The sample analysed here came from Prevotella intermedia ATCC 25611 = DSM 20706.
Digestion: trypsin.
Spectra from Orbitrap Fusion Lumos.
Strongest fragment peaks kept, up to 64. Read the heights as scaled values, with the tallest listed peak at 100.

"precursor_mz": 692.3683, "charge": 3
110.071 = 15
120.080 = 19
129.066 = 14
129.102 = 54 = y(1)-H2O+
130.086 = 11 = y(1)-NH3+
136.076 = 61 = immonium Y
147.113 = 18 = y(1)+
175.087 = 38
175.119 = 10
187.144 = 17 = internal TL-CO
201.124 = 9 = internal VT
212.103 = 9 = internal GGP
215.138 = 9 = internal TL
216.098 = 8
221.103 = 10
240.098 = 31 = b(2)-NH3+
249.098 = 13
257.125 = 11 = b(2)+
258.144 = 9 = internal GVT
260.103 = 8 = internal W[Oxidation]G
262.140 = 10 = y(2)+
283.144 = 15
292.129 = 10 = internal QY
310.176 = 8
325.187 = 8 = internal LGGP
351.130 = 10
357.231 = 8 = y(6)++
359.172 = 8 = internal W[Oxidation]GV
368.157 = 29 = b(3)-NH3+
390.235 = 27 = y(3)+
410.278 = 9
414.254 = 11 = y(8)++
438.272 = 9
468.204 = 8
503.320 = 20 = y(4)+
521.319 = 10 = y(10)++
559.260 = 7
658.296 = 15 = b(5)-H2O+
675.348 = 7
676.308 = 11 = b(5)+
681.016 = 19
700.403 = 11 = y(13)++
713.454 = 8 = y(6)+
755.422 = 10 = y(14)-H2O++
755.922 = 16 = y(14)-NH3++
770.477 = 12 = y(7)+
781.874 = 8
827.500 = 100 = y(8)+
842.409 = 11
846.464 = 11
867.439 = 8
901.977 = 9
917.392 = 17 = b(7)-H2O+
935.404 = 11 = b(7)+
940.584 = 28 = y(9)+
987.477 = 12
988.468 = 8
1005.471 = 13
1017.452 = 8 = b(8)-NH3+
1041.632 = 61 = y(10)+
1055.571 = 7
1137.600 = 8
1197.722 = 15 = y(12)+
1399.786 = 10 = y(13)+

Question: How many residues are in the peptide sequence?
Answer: 18 residues in total.

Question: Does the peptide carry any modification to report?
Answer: Modified: yes (oxidation on W6).

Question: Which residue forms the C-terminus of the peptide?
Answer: That is lysine (K).

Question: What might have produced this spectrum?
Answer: QQQYQW[Oxidation]GVTLGGPIIKDK [90%]

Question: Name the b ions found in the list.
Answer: b2, b5 and b7.

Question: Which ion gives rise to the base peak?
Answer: Ion: y(8)+. m/z: 827.500. Corresponds to the last 8 residues (GGPIIKDK), charge 1+.